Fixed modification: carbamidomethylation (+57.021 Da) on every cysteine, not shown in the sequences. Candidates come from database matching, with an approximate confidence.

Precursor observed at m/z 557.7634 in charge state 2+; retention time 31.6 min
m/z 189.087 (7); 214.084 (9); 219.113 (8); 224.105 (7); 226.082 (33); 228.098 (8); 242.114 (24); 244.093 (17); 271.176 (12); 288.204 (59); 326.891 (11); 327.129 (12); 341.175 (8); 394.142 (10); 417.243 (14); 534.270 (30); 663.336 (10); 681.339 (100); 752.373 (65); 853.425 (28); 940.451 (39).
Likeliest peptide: SSSTAYM[Oxidation]Q[Ammonia-loss]LK
Confidence in the match: about even
Close rivals: none found
Fragment matches: y5 at 681.339, y6 at 752.373, y7 at 853.425, y8 at 940.451, b3-H2O at 244.093, internal-ST at 189.087

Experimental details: Proteins were proteolysed with trypsin. Data were collected with HCD fragmentation on Q Exactive.